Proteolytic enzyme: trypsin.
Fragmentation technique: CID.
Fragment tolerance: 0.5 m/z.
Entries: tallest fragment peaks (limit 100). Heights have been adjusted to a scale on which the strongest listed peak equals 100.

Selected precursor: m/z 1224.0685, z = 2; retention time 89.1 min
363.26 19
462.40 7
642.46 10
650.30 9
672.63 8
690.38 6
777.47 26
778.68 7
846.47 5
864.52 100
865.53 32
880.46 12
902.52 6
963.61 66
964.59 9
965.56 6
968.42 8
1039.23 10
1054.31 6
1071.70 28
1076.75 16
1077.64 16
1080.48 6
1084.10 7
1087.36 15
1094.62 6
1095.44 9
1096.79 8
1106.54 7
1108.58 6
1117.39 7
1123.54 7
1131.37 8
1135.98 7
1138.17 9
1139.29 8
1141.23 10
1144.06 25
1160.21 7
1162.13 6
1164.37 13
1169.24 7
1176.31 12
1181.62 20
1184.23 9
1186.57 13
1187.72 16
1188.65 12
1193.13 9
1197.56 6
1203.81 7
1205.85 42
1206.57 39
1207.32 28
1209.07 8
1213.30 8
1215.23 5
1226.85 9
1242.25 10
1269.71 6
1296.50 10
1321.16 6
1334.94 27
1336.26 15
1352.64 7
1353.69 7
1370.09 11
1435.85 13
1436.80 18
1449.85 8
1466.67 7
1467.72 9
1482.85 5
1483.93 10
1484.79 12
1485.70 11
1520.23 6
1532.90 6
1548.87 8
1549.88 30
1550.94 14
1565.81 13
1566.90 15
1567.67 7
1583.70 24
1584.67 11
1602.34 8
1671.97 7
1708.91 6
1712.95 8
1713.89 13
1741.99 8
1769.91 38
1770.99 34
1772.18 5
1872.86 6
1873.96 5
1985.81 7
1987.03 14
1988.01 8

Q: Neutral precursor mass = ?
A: From (m/z − 1.00728) × 2 we get 2446.122 Da.

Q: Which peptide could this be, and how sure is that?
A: AAATESFGYNTEEIVSSDIVGMR
Posterior probability: 0.99

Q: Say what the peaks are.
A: y3 (363.26), y4 (462.40), y6 (690.38), y7 (777.47), y8-H2O (846.47), y8 (864.52), y8+i (865.53), b9-H2O (880.46), y9 (963.61), y9+i (964.59), y10 (1076.75), y20-H2O²⁺ (1108.58), y11-H2O (1187.72), y11-H2O+i (1188.65), y11 (1205.85), parent-H2O²⁺ (1215.23), b13-H2O (1353.69), y13 (1435.85), b14-H2O (1466.67), b14-NH3 (1467.72), b14 (1484.79), b14+i (1485.70), y14-NH3 (1532.90), y14 (1549.88), y14+i (1550.94), b15-H2O (1565.81), b15 (1583.70), b15+i (1584.67), y15 (1712.95), y16 (1769.91), y16+i (1770.99), b18 (1872.86), b18+i (1873.96), y18-NH3 (1987.03), y18-NH3+i (1988.01)

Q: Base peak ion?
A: The ion y8 gives the peak at m/z 864.52; it corresponds to the last 8 residues (SSDIVGMR), charge 1+.

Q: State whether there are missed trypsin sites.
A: None were missed.

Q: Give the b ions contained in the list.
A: b14, b15 and b18.

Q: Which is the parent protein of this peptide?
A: Glyceraldehyde-3-phosphate dehydrogenase (SAMN02745229_03712, A0A1M6EF42, Butyrivibrio fibrisolvens), residues 272 to 294.